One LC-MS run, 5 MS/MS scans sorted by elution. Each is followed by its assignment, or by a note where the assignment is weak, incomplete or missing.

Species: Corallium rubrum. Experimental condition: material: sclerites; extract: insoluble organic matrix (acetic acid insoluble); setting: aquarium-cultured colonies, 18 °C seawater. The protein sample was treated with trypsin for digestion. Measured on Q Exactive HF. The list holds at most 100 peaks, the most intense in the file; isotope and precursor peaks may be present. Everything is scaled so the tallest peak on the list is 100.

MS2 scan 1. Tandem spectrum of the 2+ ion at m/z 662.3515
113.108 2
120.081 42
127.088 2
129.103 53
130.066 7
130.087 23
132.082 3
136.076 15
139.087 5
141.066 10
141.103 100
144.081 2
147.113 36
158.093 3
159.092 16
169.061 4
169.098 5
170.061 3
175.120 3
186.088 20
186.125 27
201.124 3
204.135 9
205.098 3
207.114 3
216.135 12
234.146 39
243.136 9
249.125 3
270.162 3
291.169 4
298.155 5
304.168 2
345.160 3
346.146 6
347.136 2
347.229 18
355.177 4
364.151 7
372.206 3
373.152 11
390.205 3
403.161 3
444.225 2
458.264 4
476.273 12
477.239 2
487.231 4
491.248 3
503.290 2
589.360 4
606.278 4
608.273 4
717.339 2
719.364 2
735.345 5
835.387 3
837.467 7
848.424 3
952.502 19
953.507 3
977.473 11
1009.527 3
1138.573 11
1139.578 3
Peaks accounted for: no ion series assigned
ID: not identified
Precursor neutral mass: 1322.688 Da

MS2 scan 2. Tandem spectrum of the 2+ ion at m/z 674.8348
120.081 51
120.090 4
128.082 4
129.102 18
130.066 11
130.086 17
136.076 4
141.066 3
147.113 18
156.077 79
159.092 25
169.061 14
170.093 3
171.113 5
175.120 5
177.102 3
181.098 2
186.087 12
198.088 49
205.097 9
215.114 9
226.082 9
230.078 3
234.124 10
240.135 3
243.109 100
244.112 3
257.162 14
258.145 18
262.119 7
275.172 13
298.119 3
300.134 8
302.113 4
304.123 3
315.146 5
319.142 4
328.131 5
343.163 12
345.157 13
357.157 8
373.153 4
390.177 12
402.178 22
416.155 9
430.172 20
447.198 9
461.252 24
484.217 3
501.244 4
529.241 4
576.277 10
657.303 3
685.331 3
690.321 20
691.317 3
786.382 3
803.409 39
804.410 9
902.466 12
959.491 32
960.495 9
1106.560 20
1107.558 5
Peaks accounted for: 147.113 (y(1) +K), 275.172 (y(2) +Q), 461.252 (y(3) +W), 576.277 (y(4) +D), 690.321 (y(5) +N), 803.409 (y(6) +L), 902.466 (y(7) +V), 959.491 (y(8) +G), 1106.560 (y(9) +F), 243.109 (b(2) +[Carbamidomethyl]-AN), 390.177 (b(3) +F), 447.198 (b(4) +G), 129.102 (y(1)-H2O), 130.086 (y(1)-NH3), 257.162 (y(2)-H2O), 258.145 (y(2)-NH3), 786.382 (y(6)-NH3), 226.082 (b(2)-NH3), 373.153 (b(3)-NH3), 430.172 (b(4)-NH3), 529.241 (b(5)-NH3), 215.114 (a(2)), 177.102 (internal-FG-CO), 205.097 (internal-FG), 230.078 (internal-ND), 234.124 (internal-NF-CO), 262.119 (internal-NF), 302.113 (internal-DW), 315.146 (internal-WQ), 319.142 (internal-NFG), 343.163 (internal-LND), 416.155 (internal-NDW), 120.081 (Imm-F), 159.092 (Imm-W), 244.112 (b(2)+i), 804.410 (y(6)+i), 960.495 (y(8)+i), 1107.558 (y(9)+i)
ID: [Carbamidomethyl]-ANFGVLNDWQK
P(correct): 45%
Alternatives: other 55%
Precursor neutral mass: 1347.655 Da

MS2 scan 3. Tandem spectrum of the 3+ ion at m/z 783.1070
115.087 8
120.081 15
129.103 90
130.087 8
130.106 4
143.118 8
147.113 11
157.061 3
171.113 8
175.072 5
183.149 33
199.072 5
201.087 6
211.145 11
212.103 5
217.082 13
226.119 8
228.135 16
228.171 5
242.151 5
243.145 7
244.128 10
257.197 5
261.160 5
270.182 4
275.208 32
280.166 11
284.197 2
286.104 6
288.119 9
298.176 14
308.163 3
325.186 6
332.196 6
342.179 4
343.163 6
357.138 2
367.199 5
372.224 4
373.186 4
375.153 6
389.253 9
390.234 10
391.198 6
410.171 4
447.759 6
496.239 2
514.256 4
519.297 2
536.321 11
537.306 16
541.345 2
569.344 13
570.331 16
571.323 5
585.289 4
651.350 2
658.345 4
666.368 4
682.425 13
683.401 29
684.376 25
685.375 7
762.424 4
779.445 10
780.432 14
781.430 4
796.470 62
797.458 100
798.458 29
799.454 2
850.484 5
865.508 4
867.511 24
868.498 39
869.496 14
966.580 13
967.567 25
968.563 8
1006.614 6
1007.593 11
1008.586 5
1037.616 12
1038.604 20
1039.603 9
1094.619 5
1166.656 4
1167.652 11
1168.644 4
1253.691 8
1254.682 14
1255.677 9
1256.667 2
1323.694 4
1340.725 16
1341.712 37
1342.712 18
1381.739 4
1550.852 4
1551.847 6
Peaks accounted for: 147.113 (y(1) +K), 275.208 (y(2) +K), 389.253 (y(3) +N), 536.321 (y(4) +F), 683.401 (y(5) +F), 796.470 (y(6) +L), 867.511 (y(7) +A), 966.580 (y(8) +V), 1037.616 (y(9) +A), 1166.656 (y(10) +E), 1253.691 (y(11) +S), 1340.725 (y(12) +S), 1550.852 (y(14) +PL), 228.171 (b(2) +KV), 569.344 (b(6)), 682.425 (b(7) +I), 797.458 (b(8) +N[Deamidated]), 447.759 (b(9)(2+) +P), 1007.593 (b(10) +L), 1094.619 (b(11) +S), 1381.739 (b(14) +SEA), 1551.847 (b(16) +VA), 129.103 (y(1)-H2O), 130.087 (y(1)-NH3), 372.224 (y(3)-NH3), 519.297 (y(4)-NH3), 666.368 (y(5)-NH3), 390.234 (y(6)-NH3(2+)), 850.484 (y(7)-NH3), 1323.694 (y(12)-NH3), 211.145 (b(2)-NH3), 779.445 (b(8)-H2O), 780.432 (b(8)-NH3), 257.197 (a(3)), 541.345 (a(6)), 143.118 (internal-AV-CO), 157.061 (internal-SS-H2O), 171.113 (internal-AV), 175.072 (internal-SS), 199.072 (internal-SE-H2O), 201.087 (internal-EA), 217.082 (internal-SE), 242.151 (internal-AVA), 243.145 (internal-NK), 261.160 (internal-LF), 270.182 (internal-GVI), 280.166 (internal-PLS-H2O), 284.197 (internal-VAL), 288.119 (internal-SEA), 298.176 (internal-PLS), 332.196 (internal-ALF), 342.179 (internal-VGQG), 375.153 (internal-SSEA), 585.289 (internal-PLSSEA), 120.081 (Imm-F), 130.106 (y(1)-H2O+i), 781.430 (b(8)-NH3+i), 798.458 (b(8)+i)
ID: KVGQGVIN[Deamidated]PLSSEAVALFFNKK
P(correct): 98%
Precursor mass error: +1.9 ppm; Protein match: Scleritin (I1VRM5); Precursor neutral mass: 2346.299 Da

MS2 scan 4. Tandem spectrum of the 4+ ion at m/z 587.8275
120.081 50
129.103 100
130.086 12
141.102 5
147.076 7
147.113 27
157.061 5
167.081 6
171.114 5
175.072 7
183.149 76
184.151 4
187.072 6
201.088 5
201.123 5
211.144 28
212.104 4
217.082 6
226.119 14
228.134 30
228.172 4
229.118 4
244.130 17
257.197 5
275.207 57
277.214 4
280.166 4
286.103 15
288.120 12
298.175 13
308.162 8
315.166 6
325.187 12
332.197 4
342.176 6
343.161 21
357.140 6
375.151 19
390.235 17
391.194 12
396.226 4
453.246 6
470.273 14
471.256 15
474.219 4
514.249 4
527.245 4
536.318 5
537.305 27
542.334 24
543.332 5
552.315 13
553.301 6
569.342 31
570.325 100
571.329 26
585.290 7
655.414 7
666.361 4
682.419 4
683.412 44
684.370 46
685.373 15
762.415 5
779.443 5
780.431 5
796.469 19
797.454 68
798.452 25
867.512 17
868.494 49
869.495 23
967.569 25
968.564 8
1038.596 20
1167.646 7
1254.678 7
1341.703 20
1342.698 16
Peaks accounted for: 147.113 (y(1) +K), 275.207 (y(2) +K), 390.235 (y(3) +N[Deamidated]), 537.305 (y(4) +F), 684.370 (y(5) +F), 868.494 (y(7) +AL), 967.569 (y(8) +V), 1038.596 (y(9) +A), 1167.646 (y(10) +E), 1254.678 (y(11) +S), 1341.703 (y(12) +S), 228.172 (b(2) +KV), 471.256 (b(5) +GQ[Deamidated]G), 570.325 (b(6) +V), 683.412 (b(7) +I), 797.454 (b(8) +N), 129.103 (y(1)-H2O), 130.086 (y(1)-NH3), 211.144 (b(2)-NH3), 396.226 (b(4)-H2O), 453.246 (b(5)-H2O), 552.315 (b(6)-H2O), 553.301 (b(6)-NH3), 779.443 (b(8)-H2O), 780.431 (b(8)-NH3), 257.197 (a(3)), 542.334 (a(6)), 655.414 (a(7)), 147.076 (internal-SS-CO), 157.061 (internal-SS-H2O), 171.114 (internal-AV), 175.072 (internal-SS), 187.072 (internal-GQ[Deamidated]), 201.088 (internal-EA), 201.123 (internal-LS), 212.104 (internal-NP), 217.082 (internal-SE), 228.134 (internal-IN), 244.130 (internal-N[Deamidated]K), 280.166 (internal-PLS-H2O), 288.120 (internal-SEA), 298.175 (internal-PLS), 325.187 (internal-INP), 332.197 (internal-ALF), 343.161 (internal-VGQ[Deamidated]G), 375.151 (internal-SSEA), 514.249 (internal-PLSSE), 585.290 (internal-PLSSEA), 120.081 (Imm-F), 571.329 (b(6)+i), 685.373 (y(5)+i), 798.452 (b(8)+i), 869.495 (y(7)+i), 968.564 (y(8)+i), 1342.698 (y(12)+i)
ID: KVGQ[Deamidated]GVINPLSSEAVALFFN[Deamidated]KK
P(correct): 70%
Alternatives: KVGQGVINPLSSEAVALFFN[Deamidated]KK picked at isotope +1 15%
Deamidation and a 13C precursor both add about 1 Da.
Protein match: Scleritin (I1VRM5); Precursor neutral mass: 2347.281 Da

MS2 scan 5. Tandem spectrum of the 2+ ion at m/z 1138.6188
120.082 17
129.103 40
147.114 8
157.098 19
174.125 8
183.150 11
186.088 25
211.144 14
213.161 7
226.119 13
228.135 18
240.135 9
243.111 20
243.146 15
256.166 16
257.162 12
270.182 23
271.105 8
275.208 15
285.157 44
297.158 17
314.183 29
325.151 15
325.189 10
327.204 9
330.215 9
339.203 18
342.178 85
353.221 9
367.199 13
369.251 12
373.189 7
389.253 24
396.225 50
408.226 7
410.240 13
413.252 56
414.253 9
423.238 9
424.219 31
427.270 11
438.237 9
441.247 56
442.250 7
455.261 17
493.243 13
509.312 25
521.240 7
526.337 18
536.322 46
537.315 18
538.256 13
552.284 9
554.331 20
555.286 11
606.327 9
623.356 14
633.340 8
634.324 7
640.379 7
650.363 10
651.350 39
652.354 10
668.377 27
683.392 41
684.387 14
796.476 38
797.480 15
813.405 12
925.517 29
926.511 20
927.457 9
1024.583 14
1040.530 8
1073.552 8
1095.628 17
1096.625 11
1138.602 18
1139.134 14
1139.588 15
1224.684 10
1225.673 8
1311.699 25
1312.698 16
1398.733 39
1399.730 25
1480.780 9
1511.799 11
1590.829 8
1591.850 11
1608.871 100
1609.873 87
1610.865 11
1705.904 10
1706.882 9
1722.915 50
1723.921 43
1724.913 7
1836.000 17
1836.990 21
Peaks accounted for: no ion series assigned
ID: unassigned
Precursor neutral mass: 2275.223 Da